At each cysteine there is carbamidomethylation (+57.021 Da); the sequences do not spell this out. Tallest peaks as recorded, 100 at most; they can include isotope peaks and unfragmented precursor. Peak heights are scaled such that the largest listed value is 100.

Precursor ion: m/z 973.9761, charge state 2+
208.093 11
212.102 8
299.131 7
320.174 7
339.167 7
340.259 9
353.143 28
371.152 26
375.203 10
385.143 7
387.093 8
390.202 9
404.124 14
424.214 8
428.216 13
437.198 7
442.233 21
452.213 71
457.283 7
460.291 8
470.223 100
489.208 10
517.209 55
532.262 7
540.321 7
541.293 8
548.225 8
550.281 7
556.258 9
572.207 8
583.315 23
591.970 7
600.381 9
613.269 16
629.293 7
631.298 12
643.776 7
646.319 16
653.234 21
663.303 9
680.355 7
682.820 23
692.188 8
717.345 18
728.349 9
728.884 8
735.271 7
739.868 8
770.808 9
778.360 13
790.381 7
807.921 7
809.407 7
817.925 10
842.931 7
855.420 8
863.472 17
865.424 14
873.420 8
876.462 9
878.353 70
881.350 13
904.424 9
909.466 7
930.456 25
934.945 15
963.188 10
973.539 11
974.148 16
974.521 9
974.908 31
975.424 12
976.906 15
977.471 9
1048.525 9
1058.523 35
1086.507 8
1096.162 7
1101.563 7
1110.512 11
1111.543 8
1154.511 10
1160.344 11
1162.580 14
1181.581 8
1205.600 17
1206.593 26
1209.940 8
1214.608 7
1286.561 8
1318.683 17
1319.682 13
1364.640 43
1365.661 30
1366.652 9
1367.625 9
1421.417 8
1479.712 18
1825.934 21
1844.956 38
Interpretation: [Delta:H(2)C(2)]-AGDTVIPLYIPQCGECK - tentative
Ions assigned: y5 (653.234), y7 (878.353), y9 (1154.511), y11 (1364.640), y11++ (682.820), b4 (371.152), b5 (470.223), b6 (583.315), b7 (680.355), b4-H2O (353.143), b5-H2O (452.213), a5 (442.233)

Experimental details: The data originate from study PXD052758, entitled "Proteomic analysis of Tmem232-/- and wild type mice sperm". This one is from Mus musculus. Sample conditions: material: sperm from caudal epididymis; time: 8 weeks old; multiplexed genotypes: Tmem232 knockout and wild type. Digested with trypsin. What were the spectra measured on? timsTOF Pro. Note that fragments of known charge are reported as if singly charged.